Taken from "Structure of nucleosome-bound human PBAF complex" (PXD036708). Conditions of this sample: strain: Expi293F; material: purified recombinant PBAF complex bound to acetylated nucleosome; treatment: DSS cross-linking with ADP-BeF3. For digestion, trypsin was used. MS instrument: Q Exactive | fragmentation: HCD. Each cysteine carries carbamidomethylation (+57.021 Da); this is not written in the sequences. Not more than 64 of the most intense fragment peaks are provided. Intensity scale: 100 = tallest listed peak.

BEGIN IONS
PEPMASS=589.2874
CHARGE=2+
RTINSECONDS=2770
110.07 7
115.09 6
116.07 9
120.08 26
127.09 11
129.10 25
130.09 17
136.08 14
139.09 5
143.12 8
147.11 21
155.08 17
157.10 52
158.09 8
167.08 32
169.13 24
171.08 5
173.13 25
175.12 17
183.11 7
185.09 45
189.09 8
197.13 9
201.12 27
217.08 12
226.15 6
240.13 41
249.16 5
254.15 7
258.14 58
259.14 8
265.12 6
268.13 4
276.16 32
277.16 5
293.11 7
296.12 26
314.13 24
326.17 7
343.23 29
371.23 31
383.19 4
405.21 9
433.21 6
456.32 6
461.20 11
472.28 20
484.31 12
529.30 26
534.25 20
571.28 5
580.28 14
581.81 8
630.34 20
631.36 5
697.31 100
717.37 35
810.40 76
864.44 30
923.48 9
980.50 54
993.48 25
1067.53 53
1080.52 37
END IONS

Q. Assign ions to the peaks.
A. immonium F at 120.08 | internal GP-CO at 127.09 | y1-H2O at 129.10 | y1-NH3 at 130.09 | y1 at 147.11 | internal GP at 155.08 | a2 at 157.10 | b2-H2O at 167.08 | internal PV-CO at 169.13 | internal ST-H2O at 171.08 | b2 at 185.09 | internal ST at 189.09 | internal PV at 197.13 | internal SE at 217.08 | internal GPV at 254.15 | y2-H2O at 258.14 | b3-H2O at 296.12 | b3 at 314.13 | internal PVE at 326.17 | internal GPVE at 383.19 | b4 at 461.20 | y4 at 472.28 | y5 at 529.30 | p-H2O++ at 580.28 | y6 at 630.34 | y7 at 717.37 | y8 at 864.44 | y9 at 993.48 | y10 at 1080.52

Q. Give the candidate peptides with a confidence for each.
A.
- PSEFSTGPVEK: 0.99

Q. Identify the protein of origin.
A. INO80 complex subunit C (INO80C, Q6PI98), residues 66 to 76.

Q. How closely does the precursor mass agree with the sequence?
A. The deviation from the calculated m/z of 589.2904 is -5.1 ppm.

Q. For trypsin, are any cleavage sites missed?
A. Missed cleavages: none.